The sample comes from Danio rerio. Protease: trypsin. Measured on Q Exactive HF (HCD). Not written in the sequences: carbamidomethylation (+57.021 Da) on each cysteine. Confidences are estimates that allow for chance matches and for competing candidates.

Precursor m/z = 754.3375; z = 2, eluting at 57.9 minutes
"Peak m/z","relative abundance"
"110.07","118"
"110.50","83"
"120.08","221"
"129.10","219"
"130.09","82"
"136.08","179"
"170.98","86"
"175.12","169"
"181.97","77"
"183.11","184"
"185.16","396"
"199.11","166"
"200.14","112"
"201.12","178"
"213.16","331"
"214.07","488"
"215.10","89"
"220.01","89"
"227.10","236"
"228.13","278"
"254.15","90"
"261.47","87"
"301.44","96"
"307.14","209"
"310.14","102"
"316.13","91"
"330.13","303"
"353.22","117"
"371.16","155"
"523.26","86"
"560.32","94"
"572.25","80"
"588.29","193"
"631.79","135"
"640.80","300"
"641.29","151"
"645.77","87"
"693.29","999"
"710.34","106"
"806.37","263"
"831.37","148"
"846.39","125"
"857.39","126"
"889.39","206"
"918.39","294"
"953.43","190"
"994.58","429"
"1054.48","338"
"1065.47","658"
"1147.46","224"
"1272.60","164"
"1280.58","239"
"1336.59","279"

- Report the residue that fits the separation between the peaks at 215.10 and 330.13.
  The distance between the peaks is 115.03, which fits the residue mass of aspartate (D), 115.03.

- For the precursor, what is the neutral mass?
  By the relation M = (m/z − 1.00728) × 2, M is 1506.660 Da.

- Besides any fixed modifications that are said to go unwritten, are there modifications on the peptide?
  No.

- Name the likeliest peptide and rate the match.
  VDDIFSDQYYSR
Est. probability: 0.99

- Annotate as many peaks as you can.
  imm(F) = 120.08, imm(Y) = 136.08, y1 = 175.12, b2 = 215.10, b3 = 330.13, y6 = 831.37, y7 = 918.39, y8 = 1065.47

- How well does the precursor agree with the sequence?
  The error is -1.5 ppm relative to the theoretical m/z of 754.3386.